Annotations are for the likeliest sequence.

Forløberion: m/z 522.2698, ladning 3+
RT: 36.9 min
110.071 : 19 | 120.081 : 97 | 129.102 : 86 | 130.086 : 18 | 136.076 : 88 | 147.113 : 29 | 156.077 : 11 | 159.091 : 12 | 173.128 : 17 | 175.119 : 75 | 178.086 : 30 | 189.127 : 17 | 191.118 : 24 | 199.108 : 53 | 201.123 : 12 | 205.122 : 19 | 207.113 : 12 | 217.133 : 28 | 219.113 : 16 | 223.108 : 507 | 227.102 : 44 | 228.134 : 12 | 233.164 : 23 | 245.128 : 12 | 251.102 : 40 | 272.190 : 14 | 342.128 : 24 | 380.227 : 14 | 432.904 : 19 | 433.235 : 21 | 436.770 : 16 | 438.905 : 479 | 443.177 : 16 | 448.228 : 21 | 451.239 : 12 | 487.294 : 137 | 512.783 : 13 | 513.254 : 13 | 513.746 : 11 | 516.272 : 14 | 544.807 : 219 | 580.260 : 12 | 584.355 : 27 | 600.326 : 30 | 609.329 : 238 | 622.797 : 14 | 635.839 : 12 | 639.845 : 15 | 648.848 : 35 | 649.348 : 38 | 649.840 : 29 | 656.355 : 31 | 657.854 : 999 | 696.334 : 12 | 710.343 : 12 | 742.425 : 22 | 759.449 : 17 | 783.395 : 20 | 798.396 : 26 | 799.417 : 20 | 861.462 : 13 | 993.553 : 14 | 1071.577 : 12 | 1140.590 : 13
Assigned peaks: 136.076 -> imm(Y); 173.128 -> internal-IS-CO; 175.119 -> y1; 199.108 -> internal-PE-CO; 201.123 -> internal-IS; 223.108 -> a2; 227.102 -> internal-PE; 251.102 -> b2; 272.190 -> y4^2+; 342.128 -> internal-PED; 380.227 -> y6^2+; 436.770 -> y7^2+; 438.905 -> y11^3+; 443.177 -> internal-PEDT; 487.294 -> y8^2+; 516.272 -> p-H2O^3+; 544.807 -> y9^2+; 600.326 -> y10-H2O^2+; 609.329 -> y10^2+; 648.848 -> y11-H2O^2+; 649.348 -> y11-NH3^2+; 657.854 -> y11^2+; 742.425 -> y6-NH3; 759.449 -> y6; 1071.577 -> y9-NH3
Proposed peptide: SYPEDTISEVIRR (near certain)
Monoisotopic mass: 1563.7893 Da
Explained intensity: 79%
Bonds covered: 8 of 12

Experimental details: Fragmentation method: HCD. Origin: chemical peptide synthesis.